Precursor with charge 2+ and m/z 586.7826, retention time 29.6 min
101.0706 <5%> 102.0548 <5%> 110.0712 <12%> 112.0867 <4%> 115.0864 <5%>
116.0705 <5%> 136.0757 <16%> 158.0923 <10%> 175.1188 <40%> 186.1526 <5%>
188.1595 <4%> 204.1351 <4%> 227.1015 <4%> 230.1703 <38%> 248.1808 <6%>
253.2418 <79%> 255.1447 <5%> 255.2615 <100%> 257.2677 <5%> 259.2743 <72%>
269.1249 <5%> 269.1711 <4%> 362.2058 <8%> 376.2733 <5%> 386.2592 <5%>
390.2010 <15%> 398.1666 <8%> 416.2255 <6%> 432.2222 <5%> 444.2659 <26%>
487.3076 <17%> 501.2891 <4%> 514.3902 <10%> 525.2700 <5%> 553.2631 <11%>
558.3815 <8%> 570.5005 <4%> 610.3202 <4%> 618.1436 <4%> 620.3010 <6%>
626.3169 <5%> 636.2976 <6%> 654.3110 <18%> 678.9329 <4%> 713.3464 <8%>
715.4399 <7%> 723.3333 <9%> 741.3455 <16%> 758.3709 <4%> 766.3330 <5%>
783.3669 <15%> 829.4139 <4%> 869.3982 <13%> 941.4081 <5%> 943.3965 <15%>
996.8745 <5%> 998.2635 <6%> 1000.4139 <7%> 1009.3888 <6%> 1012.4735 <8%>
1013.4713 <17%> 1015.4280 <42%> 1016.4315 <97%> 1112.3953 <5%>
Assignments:
* 175.1188 = y1
* 432.2222 = y3
* 620.3010 = y5
* 783.3669 = y6
* 390.2010 = b1
* 553.2631 = b2
* 654.3110 = b3
* 741.3455 = b4
* 869.3982 = b5
* 158.0923 = y1-NH3
* 766.3330 = y6-NH3
* 636.2976 = b3-H2O
* 723.3333 = b4-H2O
* 362.2058 = a1
* 525.2700 = a2
* 626.3169 = a3
* 713.3464 = a4
* 101.0706 = imm(Q)
* 102.0548 = imm(E)
* 112.0867 = imm(R-NH3)
* 136.0757 = imm(Y)
* 230.1703 = whole tag
Leading candidate: (+229.16)-C(+57.02)YTSQER
Assignment confidence: 99%
Modifications: a TMT 6/10/11-plex tag on the N-terminus and carbamidomethylation on C1
Mass error: +1.0 ppm
Share of listed intensity explained: 29%
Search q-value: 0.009
Organism: Mytilus galloprovincialis
Neutral mass: 1171.551 Da
Cleavage: one end was not made by the enzyme

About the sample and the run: This one is from Mytilus galloprovincialis. The sample: run type: fraction series; material: gills; mixed conditions: control, solvent control (acetone) and TDCPP 10 µg/L at 7 and 28 days; extract: high pH reversed-phase peptide fraction; fraction: fraction 2. Peptides were produced with trypsin as the protease. Data were collected on LTQ Orbitrap Elite.